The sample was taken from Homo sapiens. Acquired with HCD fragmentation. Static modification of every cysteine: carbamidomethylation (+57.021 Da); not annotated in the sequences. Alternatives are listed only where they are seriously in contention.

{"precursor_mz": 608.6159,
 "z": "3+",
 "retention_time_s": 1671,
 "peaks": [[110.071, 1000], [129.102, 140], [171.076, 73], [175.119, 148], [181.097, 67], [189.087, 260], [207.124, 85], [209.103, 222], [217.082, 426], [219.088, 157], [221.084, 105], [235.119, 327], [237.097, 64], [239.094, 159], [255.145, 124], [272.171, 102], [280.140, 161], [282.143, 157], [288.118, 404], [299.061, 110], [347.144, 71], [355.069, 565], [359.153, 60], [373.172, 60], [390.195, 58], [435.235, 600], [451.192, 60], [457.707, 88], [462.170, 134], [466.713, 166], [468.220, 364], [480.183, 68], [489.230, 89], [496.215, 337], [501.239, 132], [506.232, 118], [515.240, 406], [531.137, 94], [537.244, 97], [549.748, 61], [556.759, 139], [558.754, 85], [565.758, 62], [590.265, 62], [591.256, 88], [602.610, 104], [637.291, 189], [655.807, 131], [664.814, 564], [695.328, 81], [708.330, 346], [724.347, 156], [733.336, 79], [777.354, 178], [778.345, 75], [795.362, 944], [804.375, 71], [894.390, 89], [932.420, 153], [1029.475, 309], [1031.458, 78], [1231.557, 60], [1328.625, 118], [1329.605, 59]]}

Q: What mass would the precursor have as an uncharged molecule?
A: Multiplying (m/z − 1.00728) by 3 gives a neutral mass of 1822.826 Da.

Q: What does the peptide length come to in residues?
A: 17 amino acid residues.

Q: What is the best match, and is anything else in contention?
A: SEAAHPTTPHSASDYPR - 99%

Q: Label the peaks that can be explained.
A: 110.071: immonium H, 175.119: y1, 189.087: a2, 207.124: internal HP-CO, 209.103: internal AH, 217.082: b2, 235.119: internal HP, 255.145: y2-NH3, 272.171: y2, 280.140: internal AAH, 288.118: b3, 359.153: b4, 435.235: y3, 457.707: y8-H2O++, 466.713: y8++, 468.220: a5, 496.215: b5, 506.232: b10-H2O++, 515.240: b10++, 549.748: b11-H2O++, 556.759: y10-H2O++, 558.754: b11++, 565.758: y10++, 602.610: parent-H2O+++, 637.291: y5, 655.807: y12-H2O++, 664.814: y12++, 708.330: y6, 724.347: y13-H2O++, 733.336: y13++, 777.354: b8-H2O, 778.345: y7-NH3, 795.362: b8, 804.375: y15++, 932.420: y8, 1029.475: b10, 1231.557: y11, 1328.625: y12

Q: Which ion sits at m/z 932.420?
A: Identity of m/z 932.420: y8 - the last 8 residues (HSASDYPR), charge 1+.

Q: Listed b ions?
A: b2, b3, b4, b5, b8, b10 and b11.